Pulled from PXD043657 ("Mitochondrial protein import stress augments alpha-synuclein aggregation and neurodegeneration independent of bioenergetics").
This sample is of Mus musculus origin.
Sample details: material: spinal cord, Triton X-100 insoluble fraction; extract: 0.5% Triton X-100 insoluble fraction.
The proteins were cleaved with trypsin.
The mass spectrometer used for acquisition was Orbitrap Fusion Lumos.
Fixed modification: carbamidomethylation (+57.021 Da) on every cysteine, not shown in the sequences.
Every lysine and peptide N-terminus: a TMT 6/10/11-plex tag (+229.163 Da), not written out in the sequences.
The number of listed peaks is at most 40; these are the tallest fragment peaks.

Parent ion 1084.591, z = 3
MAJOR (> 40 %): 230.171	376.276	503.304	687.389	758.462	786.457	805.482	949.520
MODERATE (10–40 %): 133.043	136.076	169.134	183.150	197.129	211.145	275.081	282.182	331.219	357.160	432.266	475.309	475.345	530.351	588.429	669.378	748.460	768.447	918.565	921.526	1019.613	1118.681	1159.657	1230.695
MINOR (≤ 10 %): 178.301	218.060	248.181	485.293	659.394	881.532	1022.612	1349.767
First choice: TTAPSVYPLAPVCGGTTGSSVTLGCLVK
Confidence: 99%
Cleavages seen: 17 of 27; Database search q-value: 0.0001
Peak identities:
949.520 → b7
786.457 → b6
376.276 → y1
503.304 → b3
687.389 → b5
805.482 → y5
230.171 → intact tag
758.462 → a6
136.076 → imm Y
475.345 → y2
432.266 → b2
1019.613 → y7
169.134 → int PV-CO
1159.657 → b9
211.145 → int PL
1230.695 → b10
183.150 → int PL-CO
669.378 → b5-H2O
921.526 → a7
588.429 → y3
475.309 → a3
748.460 → y4
768.447 → b6-H2O
918.565 → y6
357.160 → int PVC
282.182 → int PLA
331.219 → b1
275.081 → int CGG
197.129 → int PV
133.043 → imm C(cam)
1118.681 → y8
218.060 → int CG
1349.767 → y11
485.293 → b3-H2O
659.394 → a5